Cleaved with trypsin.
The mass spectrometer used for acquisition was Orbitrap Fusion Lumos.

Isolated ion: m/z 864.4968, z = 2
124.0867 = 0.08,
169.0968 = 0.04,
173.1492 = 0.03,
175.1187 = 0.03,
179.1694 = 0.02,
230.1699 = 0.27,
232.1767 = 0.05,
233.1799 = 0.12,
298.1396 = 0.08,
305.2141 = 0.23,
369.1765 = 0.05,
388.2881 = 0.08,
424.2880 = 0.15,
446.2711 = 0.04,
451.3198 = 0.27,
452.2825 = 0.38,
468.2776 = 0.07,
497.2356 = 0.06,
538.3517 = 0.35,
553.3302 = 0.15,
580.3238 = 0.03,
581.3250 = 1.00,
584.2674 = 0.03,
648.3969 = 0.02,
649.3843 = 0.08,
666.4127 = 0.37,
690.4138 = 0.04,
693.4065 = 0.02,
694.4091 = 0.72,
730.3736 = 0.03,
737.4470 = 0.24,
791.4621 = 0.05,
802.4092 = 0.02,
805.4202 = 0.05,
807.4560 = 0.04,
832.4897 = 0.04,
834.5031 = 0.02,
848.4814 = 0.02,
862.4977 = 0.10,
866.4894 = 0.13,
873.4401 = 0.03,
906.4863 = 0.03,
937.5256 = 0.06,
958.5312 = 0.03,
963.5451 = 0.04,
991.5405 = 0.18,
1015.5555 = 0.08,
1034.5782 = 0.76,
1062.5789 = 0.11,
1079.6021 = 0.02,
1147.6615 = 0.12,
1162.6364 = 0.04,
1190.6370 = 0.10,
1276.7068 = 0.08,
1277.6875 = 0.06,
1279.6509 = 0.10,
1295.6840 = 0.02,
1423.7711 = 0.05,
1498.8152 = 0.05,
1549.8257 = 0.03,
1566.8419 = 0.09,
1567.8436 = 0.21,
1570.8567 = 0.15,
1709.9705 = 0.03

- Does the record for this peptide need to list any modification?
  The answer is yes: a TMTpro tag on the N-terminus and a TMTpro tag on K10.

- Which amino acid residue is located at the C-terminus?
  Lysine, i.e. K.

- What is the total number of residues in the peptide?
  Peptide length = 10 residues.

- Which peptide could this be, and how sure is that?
  [TMTpro]-FELPAEAQSK[TMTpro] (confidence 0.99)

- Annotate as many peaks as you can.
  y1 (451.3198) | y2 (538.3517) | y3 (666.4127) | y4 (737.4470) | y5 (866.4894) | y6 (937.5256) | y7 (1034.5782) | y8 (1147.6615) | y9 (1276.7068) | b1 (452.2825) | b2 (581.3250) | b3 (694.4091) | b4 (791.4621) | b5 (862.4977) | b6 (991.5405) | b7 (1062.5789) | b8 (1190.6370) | y3-H2O (648.3969) | y3-NH3 (649.3843) | y5-H2O (848.4814) | a1 (424.2880) | a2 (553.3302) | a5 (834.5031) | a6 (963.5451) | a8 (1162.6364) | PA internal (169.0968) | PAE internal (298.1396) | PAEA internal (369.1765) | PAEAQ internal (497.2356) | PAEAQS internal (584.2674) | cleaved tag (305.2141)

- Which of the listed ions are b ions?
  b1, b2, b3, b4, b5, b6, b7 and b8.

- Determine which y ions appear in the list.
  y1, y2, y3, y4, y5, y6, y7, y8 and y9.

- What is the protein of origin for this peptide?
  Pyruvate dehydrogenase E1 component subunit beta, mitochondrial (Pdhb, Q9D051), residues 210 to 219.

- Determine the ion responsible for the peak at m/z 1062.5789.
  m/z 1062.5789 is assigned as b7, that is, the first 7 residues (FELPAEA), charge 1+.